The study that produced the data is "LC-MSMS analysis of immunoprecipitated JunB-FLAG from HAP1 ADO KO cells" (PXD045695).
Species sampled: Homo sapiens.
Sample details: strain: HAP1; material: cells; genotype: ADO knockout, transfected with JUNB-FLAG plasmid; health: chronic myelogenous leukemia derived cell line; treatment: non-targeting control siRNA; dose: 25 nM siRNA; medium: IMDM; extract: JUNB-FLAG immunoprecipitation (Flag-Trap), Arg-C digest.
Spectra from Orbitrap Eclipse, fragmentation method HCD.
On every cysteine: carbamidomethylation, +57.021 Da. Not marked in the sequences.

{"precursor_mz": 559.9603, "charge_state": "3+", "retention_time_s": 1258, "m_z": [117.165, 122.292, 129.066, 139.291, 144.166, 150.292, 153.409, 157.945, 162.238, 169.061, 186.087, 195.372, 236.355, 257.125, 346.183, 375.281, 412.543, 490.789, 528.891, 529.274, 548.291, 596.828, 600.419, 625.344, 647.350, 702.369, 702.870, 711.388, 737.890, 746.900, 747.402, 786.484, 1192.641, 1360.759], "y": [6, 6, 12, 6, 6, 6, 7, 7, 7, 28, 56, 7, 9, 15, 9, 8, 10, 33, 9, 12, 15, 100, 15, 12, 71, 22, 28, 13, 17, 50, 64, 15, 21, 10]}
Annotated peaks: {"y5": 600.419, "y7": 786.484, "y9^2": 490.789, "y10^2": 548.291, "y11": 1192.641, "y11^2": 596.828, "y12^2": 647.350, "y13^2": 711.388, "y14^2": 746.900, "b2": 186.087, "b3": 257.125, "y13-H2O^2": 702.369, "y13-NH3^2": 702.870, "y14-H2O^2": 737.890, "b2-NH3": 169.061, "y14^2 isotope": 747.402}
Rank 1: GQAQTPDGHADKALLR
Probability correct: 99%
Chemical formula: C70H116N24O24
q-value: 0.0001
Organism: Homo sapiens
Neutral mass: 1676.859 Da
Order taken from the database: G1-Q2, G8-H9, A10-D11, K12-R16